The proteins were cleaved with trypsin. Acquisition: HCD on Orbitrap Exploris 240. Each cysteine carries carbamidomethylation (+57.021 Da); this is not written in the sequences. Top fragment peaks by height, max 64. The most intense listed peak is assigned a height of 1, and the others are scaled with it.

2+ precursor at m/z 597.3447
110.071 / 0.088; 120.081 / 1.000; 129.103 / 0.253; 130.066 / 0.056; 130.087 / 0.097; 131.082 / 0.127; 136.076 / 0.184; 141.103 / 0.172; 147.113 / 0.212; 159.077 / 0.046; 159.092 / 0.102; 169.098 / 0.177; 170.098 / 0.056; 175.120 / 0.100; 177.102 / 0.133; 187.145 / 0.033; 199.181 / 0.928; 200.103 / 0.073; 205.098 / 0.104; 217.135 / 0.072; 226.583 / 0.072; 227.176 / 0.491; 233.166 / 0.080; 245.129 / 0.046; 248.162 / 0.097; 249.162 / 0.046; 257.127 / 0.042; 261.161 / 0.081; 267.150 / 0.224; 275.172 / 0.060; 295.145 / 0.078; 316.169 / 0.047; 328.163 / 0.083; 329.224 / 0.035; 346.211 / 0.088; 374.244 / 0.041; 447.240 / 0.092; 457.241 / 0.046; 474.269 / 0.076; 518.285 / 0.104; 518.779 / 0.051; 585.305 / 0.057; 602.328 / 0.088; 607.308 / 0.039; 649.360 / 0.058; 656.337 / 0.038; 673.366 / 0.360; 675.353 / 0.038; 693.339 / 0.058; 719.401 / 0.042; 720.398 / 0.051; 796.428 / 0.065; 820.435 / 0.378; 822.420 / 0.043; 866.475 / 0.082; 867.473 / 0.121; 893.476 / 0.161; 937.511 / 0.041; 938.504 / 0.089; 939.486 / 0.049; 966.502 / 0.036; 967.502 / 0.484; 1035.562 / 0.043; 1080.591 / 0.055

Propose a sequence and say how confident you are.
LLFFAQQAQK
Confidence in the match: very high, 99%

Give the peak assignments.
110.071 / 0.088 ?; 120.081 / 1.000 F immonium; 129.103 / 0.253 y1-H2O; 130.066 / 0.056 ?; 130.087 / 0.097 y1-NH3; 131.082 / 0.127 ?; 136.076 / 0.184 ?; 141.103 / 0.172 ?; 147.113 / 0.212 y1; 159.077 / 0.046 ?; 159.092 / 0.102 ?; 169.098 / 0.177 ?; 170.098 / 0.056 ?; 175.120 / 0.100 ?; 177.102 / 0.133 ?; 187.145 / 0.033 ?; 199.181 / 0.928 a2; 200.103 / 0.073 AQ internal; 205.098 / 0.104 ?; 217.135 / 0.072 ?; 226.583 / 0.072 ?; 227.176 / 0.491 b2; 233.166 / 0.080 LF-CO internal; 245.129 / 0.046 ?; 248.162 / 0.097 ?; 249.162 / 0.046 ?; 257.127 / 0.042 QQ internal; 261.161 / 0.081 LF internal; 267.150 / 0.224 FF-CO internal; 275.172 / 0.060 y2; 295.145 / 0.078 FF internal; 316.169 / 0.047 ?; 328.163 / 0.083 AQQ internal; 329.224 / 0.035 ?; 346.211 / 0.088 y3; 374.244 / 0.041 b3; 447.240 / 0.092 ?; 457.241 / 0.046 y4-NH3; 474.269 / 0.076 y4; 518.285 / 0.104 ?; 518.779 / 0.051 ?; 585.305 / 0.057 y5-NH3; 602.328 / 0.088 y5; 607.308 / 0.039 ?; 649.360 / 0.058 ?; 656.337 / 0.038 y6-NH3; 673.366 / 0.360 y6; 675.353 / 0.038 ?; 693.339 / 0.058 ?; 719.401 / 0.042 ?; 720.398 / 0.051 ?; 796.428 / 0.065 ?; 820.435 / 0.378 y7; 822.420 / 0.043 ?; 866.475 / 0.082 ?; 867.473 / 0.121 ?; 893.476 / 0.161 ?; 937.511 / 0.041 ?; 938.504 / 0.089 ?; 939.486 / 0.049 ?; 966.502 / 0.036 ?; 967.502 / 0.484 y8; 1035.562 / 0.043 ?; 1080.591 / 0.055 y9